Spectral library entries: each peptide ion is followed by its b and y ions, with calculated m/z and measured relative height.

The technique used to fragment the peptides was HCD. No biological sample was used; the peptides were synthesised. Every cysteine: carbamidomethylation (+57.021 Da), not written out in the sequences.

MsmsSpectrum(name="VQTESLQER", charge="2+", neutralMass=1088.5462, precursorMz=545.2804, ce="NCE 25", ions=[(175.119, 20, "y1+"), (228.134, 490, "b2+"), (304.162, 30, "y2+"), (329.182, 60, "b3+"), (431.717, 10, "y7++"), (432.220, 60, "y3+"), (458.225, 20, "b4+"), (495.746, 80, "y8++"), (632.336, 150, "y5+"), (761.379, 140, "y6+"), (862.427, 1000, "y7+"), (990.485, 20, "y8+")])

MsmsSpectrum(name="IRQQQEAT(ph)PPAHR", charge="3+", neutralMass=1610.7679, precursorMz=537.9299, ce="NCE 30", ions=[(175.119, 140, "y1+"), (240.638, 80, "y4++"), (263.658, 80, "b4++"), (270.192, 60, "b2+"), (289.164, 1000, "y5++"), (312.178, 30, "y2+"), (327.688, 150, "b5++"), (383.215, 120, "y3+"), (392.209, 220, "b6++"), (427.728, 50, "b7++"), (480.268, 980, "y4+"), (526.310, 240, "b4+"), (577.320, 820, "y5+"), (654.368, 230, "b5+"), (783.411, 390, "b6+"), (829.372, 50, "y7+"), (854.448, 230, "b7+")])

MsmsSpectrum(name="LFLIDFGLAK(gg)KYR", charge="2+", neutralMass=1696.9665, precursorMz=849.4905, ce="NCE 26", ions=[(175.119, 190, "y1+"), (261.160, 830, "b2+"), (338.182, 160, "y2+"), (374.244, 810, "b3+"), (466.277, 180, "y3+"), (548.817, 120, "y8++"), (602.355, 290, "b5+"), (606.330, 150, "y9++"), (662.872, 580, "y10++"), (708.415, 160, "y4+"), (719.414, 840, "y11++"), (779.452, 460, "y5+"), (792.948, 400, "y12++"), (806.445, 150, "b7+"), (892.536, 170, "y6+"), (949.558, 690, "y7+"), (1096.626, 500, "y8+"), (1211.653, 1000, "y9+"), (1232.704, 150, "b10+"), (1324.737, 350, "y10+"), (1437.821, 190, "y11+")])

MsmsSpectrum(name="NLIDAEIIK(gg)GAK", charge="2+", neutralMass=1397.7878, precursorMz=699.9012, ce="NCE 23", ions=[(147.113, 120, "y1+"), (218.150, 20, "y2+"), (228.134, 610, "b2+"), (275.171, 290, "y3+"), (341.218, 480, "b3+"), (456.245, 130, "b4+"), (517.309, 200, "y4+"), (527.282, 80, "b5+"), (529.796, 10, "y9++"), (586.338, 500, "y10++"), (630.393, 200, "y5+"), (642.880, 190, "y11++"), (656.325, 130, "b6+"), (743.477, 170, "y6+"), (769.409, 130, "b7+"), (872.520, 220, "y7+"), (882.493, 110, "b8+"), (943.557, 230, "y8+"), (1058.584, 1000, "y9+"), (1124.631, 120, "b9+"), (1171.668, 530, "y10+"), (1181.652, 10, "b10+"), (1252.690, 90, "b11+")])

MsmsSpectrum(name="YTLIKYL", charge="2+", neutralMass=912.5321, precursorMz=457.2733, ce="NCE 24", ions=[(132.102, 110, "y1+"), (265.118, 650, "b2+"), (295.165, 90, "y2+"), (325.218, 70, "y5++"), (375.742, 40, "y6++"), (378.202, 50, "b3+"), (423.260, 320, "y3+"), (491.286, 50, "b4+"), (536.344, 350, "y4+"), (619.381, 70, "b5+"), (649.428, 1000, "y5+"), (750.476, 450, "y6+"), (782.445, 110, "b6+")])

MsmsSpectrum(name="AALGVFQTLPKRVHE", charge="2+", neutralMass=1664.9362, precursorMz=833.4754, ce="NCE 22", ions=[(143.081, 20, "b2+"), (148.060, 50, "y1+"), (285.119, 180, "y2+"), (313.187, 140, "b4+"), (384.188, 40, "y3+"), (412.255, 120, "b5+"), (540.289, 100, "y4+"), (559.324, 50, "b6+"), (627.851, 240, "y10++"), (677.385, 70, "y11++"), (687.382, 70, "b7+"), (691.419, 60, "b13++"), (705.896, 240, "y12++"), (759.949, 1000, "b14++"), (762.438, 290, "y13++"), (765.437, 610, "y6+"), (788.430, 90, "b8+"), (797.957, 50, "y14++"), (878.521, 160, "y7+"), (901.514, 120, "b9+"), (979.568, 230, "y8+"), (1107.627, 100, "y9+"), (1254.695, 200, "y10+"), (1282.763, 40, "b12+"), (1381.831, 100, "b13+")])

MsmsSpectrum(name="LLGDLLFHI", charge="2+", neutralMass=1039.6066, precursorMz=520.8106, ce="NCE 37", ions=[(132.102, 10, "y1+"), (227.175, 190, "b2+"), (269.161, 1000, "y2+"), (284.197, 20, "b3+"), (399.224, 190, "b4+"), (416.229, 300, "y3+"), (512.308, 30, "b5+"), (529.313, 100, "y4+"), (642.397, 80, "y5+"), (757.424, 30, "y6+"), (814.446, 270, "y7+"), (927.530, 80, "y8+")])

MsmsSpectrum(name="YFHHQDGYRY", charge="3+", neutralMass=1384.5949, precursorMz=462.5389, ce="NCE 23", ions=[(293.132, 20, "b4++"), (311.139, 80, "b2+"), (338.182, 20, "y2+"), (357.161, 70, "b5++"), (401.180, 50, "y6++"), (414.675, 110, "b6++"), (443.186, 30, "b7++"), (448.198, 70, "b3+"), (469.709, 170, "y7++"), (501.246, 20, "y3+"), (538.239, 1000, "y8++"), (558.267, 130, "y4+"), (585.257, 70, "b4+"), (611.773, 500, "y9++"), (673.294, 100, "y5+"), (801.353, 70, "y6+"), (938.411, 60, "y7+")])

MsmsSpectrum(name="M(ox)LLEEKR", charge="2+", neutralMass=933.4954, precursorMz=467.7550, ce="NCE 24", ions=[(175.119, 170, "y1+"), (261.127, 370, "b2+"), (303.214, 320, "y2+"), (337.695, 90, "y5++"), (374.211, 270, "b3+"), (394.237, 40, "y6++"), (432.257, 100, "y3+"), (503.253, 100, "b4+"), (561.299, 560, "y4+"), (632.296, 120, "b5+"), (674.383, 1000, "y5+"), (787.467, 60, "y6+")])

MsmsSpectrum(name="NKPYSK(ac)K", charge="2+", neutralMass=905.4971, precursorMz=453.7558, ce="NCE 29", ions=[(147.113, 40, "y1+"), (243.145, 90, "b2+"), (317.218, 50, "y2+"), (332.687, 70, "y5++"), (396.734, 60, "y6++"), (404.250, 100, "y3+"), (567.314, 50, "y4+"), (664.366, 1000, "y5+")])

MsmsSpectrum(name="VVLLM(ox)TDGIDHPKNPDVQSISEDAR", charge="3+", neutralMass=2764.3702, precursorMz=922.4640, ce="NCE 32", ions=[(175.119, 90, "y1+"), (199.144, 1000, "b2+"), (246.156, 670, "y2+"), (312.228, 590, "b3+"), (361.183, 70, "y3+"), (425.312, 80, "b4+"), (490.226, 30, "y4+"), (572.348, 30, "b5+"), (577.258, 170, "y5+"), (608.794, 60, "y11++"), (665.815, 20, "y12++"), (690.342, 90, "y6+"), (729.863, 50, "y13++"), (777.374, 240, "y7+"), (778.389, 380, "y14++"), (845.444, 20, "b8+"), (846.919, 240, "y15++"), (904.432, 90, "y16++"), (905.432, 240, "y8+"), (960.974, 20, "y17++"), (989.485, 370, "y18++"), (1004.501, 250, "y9+"), (1046.998, 180, "y19++"), (1097.522, 390, "y20++"), (1119.528, 50, "y10+"), (1171.040, 320, "y21++"), (1216.580, 470, "y11+"), (1227.582, 200, "y22++"), (1284.124, 140, "y23++"), (1330.623, 200, "y12+"), (1333.658, 20, "y24++"), (1458.718, 50, "y13+"), (1555.771, 270, "y14+"), (1692.830, 30, "y15+")])

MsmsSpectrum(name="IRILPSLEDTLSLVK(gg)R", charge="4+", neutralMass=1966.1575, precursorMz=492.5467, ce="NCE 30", ions=[(175.119, 140, "y1+"), (209.132, 10, "y2++"), (248.684, 20, "b4++"), (258.666, 70, "y3++"), (270.192, 80, "b2+"), (297.210, 90, "b5++"), (315.208, 90, "y4++"), (340.726, 50, "b6++"), (358.724, 60, "y5++"), (383.277, 220, "b3+"), (397.268, 30, "b7++"), (415.266, 70, "y6++"), (417.257, 420, "y2+"), (461.790, 20, "b8++"), (465.790, 20, "y7++"), (491.275, 10, "y12+++"), (496.361, 760, "b4+"), (516.325, 760, "y3+"), (519.303, 20, "b9++"), (523.304, 60, "y8++"), (569.827, 90, "b10++"), (587.825, 90, "y9++"), (629.409, 430, "y4+"), (644.367, 30, "y10++"), (669.885, 20, "b12++"), (680.445, 590, "b6+"), (687.883, 20, "y11++"), (716.441, 1000, "y5+"), (736.409, 90, "y12++"), (793.529, 220, "b7+"), (829.525, 180, "y6+"), (922.572, 30, "b8+"), (930.573, 80, "y7+"), (1037.599, 40, "b9+"), (1045.600, 90, "y8+"), (1174.643, 30, "y9+")])